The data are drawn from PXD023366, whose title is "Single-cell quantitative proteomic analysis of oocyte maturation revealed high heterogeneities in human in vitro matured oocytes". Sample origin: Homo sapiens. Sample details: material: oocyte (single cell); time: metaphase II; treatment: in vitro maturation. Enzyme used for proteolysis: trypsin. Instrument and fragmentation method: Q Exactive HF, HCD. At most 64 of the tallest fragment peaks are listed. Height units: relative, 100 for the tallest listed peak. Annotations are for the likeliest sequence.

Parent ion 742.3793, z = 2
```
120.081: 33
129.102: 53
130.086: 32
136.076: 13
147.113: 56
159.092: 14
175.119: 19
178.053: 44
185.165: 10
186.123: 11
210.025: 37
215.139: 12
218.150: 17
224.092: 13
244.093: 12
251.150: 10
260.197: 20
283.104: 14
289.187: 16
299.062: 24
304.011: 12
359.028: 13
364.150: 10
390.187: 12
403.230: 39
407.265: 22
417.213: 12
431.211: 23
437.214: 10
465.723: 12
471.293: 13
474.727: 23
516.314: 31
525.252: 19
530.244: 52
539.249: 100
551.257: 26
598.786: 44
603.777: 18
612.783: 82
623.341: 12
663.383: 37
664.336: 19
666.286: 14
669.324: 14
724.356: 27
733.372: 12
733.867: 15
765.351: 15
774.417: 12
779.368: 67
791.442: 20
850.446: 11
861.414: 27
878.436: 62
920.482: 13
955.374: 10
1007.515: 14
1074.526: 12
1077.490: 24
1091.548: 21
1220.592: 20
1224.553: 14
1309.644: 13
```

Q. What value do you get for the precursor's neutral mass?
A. In daltons, 1482.744, from (m/z − 1.00728) × 2.

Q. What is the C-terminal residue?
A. Lysine [K].

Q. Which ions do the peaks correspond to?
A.
147.113  y1 +K
260.197  y2 +L
407.265  y3 +F
623.341  y5 +SE
724.356  b5
861.414  b6 +H
431.211  b6++
474.727  b7++ +S
1077.490  b8 +E
539.249  b8++
1224.553  b9 +F
612.783  b9++
669.324  b10++ +L
129.102  y1-H2O
130.086  y1-NH3
1309.644  y10-H2O
465.723  b7-H2O++
530.244  b8-H2O++
603.777  b9-H2O++
733.372  precursor-H2O++
733.867  precursor-NH3++
364.150  internal SEF
120.081  imm(F)
159.092  imm(W)

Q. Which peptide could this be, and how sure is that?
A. RFSWFHSEFLK (confidence 99%)

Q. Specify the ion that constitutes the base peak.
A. The annotation at m/z 539.249 is b8++, which stands for the first 8 residues (RFSWFHSE), charge 2+.

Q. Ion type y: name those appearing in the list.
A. y1, y2, y3 and y5.

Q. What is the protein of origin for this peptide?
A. KH domain-containing protein 3 (KHDC3L, Q587J8), residues 30 to 40.

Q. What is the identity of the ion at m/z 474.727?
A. m/z 474.727, ion b7++, the first 7 residues (RFSWFHS), charge 2+.